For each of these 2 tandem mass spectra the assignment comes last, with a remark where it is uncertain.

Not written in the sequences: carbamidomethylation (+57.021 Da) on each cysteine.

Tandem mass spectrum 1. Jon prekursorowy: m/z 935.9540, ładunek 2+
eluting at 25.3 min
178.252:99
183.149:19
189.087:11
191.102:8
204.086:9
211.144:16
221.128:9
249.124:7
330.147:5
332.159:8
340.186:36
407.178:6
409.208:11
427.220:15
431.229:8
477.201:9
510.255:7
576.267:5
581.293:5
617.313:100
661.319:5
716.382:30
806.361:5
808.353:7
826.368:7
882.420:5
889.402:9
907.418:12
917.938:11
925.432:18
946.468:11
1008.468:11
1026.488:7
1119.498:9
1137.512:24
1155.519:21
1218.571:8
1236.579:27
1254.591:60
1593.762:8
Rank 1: not identified

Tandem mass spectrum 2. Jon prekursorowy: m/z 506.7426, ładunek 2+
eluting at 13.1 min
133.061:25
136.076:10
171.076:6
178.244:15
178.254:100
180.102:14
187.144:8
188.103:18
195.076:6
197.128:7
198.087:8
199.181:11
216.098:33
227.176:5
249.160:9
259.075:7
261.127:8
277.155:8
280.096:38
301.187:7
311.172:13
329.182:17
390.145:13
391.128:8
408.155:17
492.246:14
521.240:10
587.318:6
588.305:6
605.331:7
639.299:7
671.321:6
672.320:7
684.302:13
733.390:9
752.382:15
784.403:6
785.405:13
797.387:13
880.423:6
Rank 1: NTLYLQM(ox)N - high, 99%
Mass error: +1.1 ppm
Bond coverage: 6 of 7
Fragment ions: {"133.061": "y1", "280.096": "y2", "408.155": "y3", "521.240": "y4", "684.302": "y5", "797.387": "y6", "216.098": "b2", "329.182": "b3", "492.246": "b4", "605.331": "b5", "733.390": "b6", "880.423": "b7", "390.145": "y3-H2O", "391.128": "y3-NH3", "198.087": "b2-H2O", "311.172": "b3-H2O", "587.318": "b5-H2O", "588.305": "b5-NH3", "188.103": "a2", "301.187": "a3", "249.160": "LY-CO internal", "277.155": "LY internal", "136.076": "Imm-Y"}

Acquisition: Sampled organism(s): Homo sapiens. The protease used was trypsin. The instrument was Orbitrap Fusion Lumos, and the fragmentation method was HCD.